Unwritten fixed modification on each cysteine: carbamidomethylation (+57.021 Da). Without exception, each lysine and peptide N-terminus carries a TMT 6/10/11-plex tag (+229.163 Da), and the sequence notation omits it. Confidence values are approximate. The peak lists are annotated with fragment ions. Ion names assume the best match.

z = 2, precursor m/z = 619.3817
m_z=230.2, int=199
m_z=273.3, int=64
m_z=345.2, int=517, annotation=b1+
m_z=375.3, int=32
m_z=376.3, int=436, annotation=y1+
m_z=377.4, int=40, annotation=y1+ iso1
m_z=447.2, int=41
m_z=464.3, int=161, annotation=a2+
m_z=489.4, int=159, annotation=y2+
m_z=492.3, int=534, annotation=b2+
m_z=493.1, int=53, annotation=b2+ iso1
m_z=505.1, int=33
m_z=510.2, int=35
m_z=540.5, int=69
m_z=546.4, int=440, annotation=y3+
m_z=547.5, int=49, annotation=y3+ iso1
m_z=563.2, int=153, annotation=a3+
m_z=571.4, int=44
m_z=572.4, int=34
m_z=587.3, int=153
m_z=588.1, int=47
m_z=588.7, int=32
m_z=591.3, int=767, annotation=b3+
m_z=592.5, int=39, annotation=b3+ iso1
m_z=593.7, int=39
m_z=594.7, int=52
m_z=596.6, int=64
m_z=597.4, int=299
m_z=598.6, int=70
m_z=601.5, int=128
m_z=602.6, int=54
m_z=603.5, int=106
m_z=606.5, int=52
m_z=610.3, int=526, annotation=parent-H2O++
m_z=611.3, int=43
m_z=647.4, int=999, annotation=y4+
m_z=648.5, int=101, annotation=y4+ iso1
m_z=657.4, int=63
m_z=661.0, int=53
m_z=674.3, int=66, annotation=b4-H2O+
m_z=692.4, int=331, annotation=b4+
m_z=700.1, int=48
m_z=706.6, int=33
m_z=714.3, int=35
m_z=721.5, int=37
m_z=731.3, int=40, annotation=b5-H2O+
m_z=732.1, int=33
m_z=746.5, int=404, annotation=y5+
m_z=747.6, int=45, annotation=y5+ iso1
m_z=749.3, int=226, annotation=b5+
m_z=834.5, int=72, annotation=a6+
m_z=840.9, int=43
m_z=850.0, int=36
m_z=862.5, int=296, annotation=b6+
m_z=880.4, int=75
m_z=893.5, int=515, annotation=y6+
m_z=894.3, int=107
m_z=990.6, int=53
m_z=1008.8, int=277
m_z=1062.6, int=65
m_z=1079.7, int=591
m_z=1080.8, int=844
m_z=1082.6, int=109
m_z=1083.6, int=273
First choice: DFVTGLK
Confidence: 0.99
Runners-up: none found
PTMs: only the fixed ones
Elemental formula: C52[13C]8H98N10[15N]2O15
Monoisotopic mass: 1236.7484 Da
Error: +0.4 ppm
Share of listed intensity explained: 61%
Backbone bonds with an ion: 6 of 6
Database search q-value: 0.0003
Observed mass: 1236.749 Da

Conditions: Species sampled: Paratrimastix pyriformis. Experimental condition: material: cells; tmt channels: differential centrifugation subcellular fractions (LOPIT). Digestion enzyme: trypsin. How were the spectra acquired? On Orbitrap Fusion, using CID. Fragments were measured at unit resolution, so match them within 0.5 m/z.